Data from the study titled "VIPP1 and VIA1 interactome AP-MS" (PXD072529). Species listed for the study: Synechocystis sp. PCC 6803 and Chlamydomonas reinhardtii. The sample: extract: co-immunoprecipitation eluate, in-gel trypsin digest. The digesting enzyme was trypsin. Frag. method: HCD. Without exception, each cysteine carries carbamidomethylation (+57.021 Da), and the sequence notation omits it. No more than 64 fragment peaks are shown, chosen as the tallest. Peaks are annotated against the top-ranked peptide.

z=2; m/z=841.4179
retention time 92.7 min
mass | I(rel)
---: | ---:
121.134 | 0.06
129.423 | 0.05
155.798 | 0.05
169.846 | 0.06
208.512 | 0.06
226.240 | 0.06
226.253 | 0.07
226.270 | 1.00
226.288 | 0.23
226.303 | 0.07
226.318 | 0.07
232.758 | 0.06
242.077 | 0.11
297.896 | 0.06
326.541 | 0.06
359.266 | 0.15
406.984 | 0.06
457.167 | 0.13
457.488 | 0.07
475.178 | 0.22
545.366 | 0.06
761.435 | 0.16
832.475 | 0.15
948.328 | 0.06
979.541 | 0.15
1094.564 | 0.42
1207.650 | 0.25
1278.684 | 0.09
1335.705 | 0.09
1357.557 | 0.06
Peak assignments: 242.077 [b3-H2O], 359.266 [y3], 457.167 [b6-H2O], 475.178 [b6], 545.366 [y5], 761.435 [y7], 832.475 [y8], 979.541 [y9], 1094.564 [y10], 1207.650 [y11], 1278.684 [y12], 1335.705 [y13]
Sequence: DSGSGAIDFATDSVVLK
Confidence: high
Other possibilities: none
Chemical formula: C72H116N18O28
Share of listed intensity explained: 47%
From protein: Uncharacterized protein (CHLRE_09g406600v5, A8J7S1)
Species: Chlamydomonas reinhardtii
Precursor neutral mass: 1680.821 Da